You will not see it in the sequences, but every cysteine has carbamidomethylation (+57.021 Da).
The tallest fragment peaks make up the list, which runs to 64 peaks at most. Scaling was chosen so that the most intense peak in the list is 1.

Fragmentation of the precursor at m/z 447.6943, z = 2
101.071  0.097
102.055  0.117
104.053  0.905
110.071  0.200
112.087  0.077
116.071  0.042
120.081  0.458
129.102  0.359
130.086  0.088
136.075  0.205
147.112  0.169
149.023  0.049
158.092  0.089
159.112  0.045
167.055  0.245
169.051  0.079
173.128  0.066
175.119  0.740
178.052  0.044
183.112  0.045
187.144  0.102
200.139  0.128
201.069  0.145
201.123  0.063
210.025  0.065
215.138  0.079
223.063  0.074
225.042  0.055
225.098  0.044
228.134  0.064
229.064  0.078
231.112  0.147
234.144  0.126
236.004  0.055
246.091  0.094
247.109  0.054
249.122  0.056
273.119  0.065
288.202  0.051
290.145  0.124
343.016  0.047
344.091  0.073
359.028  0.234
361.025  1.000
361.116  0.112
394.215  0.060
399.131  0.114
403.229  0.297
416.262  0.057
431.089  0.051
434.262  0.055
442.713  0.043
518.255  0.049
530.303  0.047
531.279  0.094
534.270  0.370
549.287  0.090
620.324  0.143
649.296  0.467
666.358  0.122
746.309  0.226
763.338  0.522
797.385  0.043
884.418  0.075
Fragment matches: 175.119 y1 +R | 290.145 y2 +D | 403.229 y3 +L | 534.270 y4 +M | 649.296 y5 +D | 763.338 y6 +N | 246.091 b2 +MN | 361.116 b3 +D | 158.092 y1-17 | 273.119 y2-17 | 746.309 y6-17 | 229.064 b2-17 | 344.091 b3-17 | 104.053 Imm-M | 112.087 Imm-R-17
Peptide matches:
1. MNDMLDR | very high, 99%
PTMs: none; Monoisotopic mass: 893.3735 Da; Intensity explained: 42%; Bonds covered: 6 of 6; Protein: Polyamine-modulated factor 1-binding protein 1 (PMFBP1, Q8TBY8); Taxon: Homo sapiens; Precursor neutral mass: 893.374 Da; Residues the ladder does not order: none

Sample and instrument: Species: Homo sapiens. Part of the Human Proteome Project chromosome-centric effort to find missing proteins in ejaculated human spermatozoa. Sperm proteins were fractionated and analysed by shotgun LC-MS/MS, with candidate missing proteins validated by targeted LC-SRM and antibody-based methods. The sample: material: ejaculated spermatozoa. The protease here was trypsin. Tandem mass spectra were obtained by HCD.